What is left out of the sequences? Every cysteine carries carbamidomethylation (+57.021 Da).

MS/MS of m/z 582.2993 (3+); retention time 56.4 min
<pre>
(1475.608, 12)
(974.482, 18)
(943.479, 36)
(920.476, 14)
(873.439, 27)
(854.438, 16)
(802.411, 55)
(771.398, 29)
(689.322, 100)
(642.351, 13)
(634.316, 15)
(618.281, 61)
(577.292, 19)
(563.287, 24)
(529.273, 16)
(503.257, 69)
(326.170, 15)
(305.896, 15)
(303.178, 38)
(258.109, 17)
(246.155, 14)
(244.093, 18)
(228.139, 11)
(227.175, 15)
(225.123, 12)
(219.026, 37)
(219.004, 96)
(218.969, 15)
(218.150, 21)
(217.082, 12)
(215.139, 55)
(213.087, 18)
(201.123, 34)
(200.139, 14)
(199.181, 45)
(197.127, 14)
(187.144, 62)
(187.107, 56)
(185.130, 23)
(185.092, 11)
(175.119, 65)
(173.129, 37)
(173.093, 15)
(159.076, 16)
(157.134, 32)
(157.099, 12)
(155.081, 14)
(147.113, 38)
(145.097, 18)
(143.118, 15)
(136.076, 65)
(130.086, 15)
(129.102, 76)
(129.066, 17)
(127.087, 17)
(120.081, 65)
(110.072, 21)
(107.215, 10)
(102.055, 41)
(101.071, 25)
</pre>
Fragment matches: 175.119 y1, 303.178 y2, 503.257 y4, 618.281 y5, 689.322 y6, 802.411 y7, 873.439 y8, 974.482 y9, 529.273 b5, 642.351 b6, 771.398 b7, 943.479 b9, 120.081 b2-H2O++, 854.438 b8-H2O, 258.109 ADA internal, 101.071 Q immonium, 102.055 E immonium
Proposed sequence: KQASNLETAIADAEQR (very high)
Mods: none; Elemental formula: C71H121N23O28; Share of listed intensity explained: 38%; Bond coverage: 10 of 15; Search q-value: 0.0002; From protein: Keratin, type II cytoskeletal 71 (Krt71, Q9R0H5); Protein's organism: Mus musculus

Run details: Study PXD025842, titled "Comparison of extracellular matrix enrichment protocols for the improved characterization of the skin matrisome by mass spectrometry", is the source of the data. The sample analysed here came from Mus musculus. Sample conditions: material: back skin; extract: enzymatic decellularization (phospholipase A2). For digestion, trypsin was used. The instrument in this experiment was Q Exactive HF.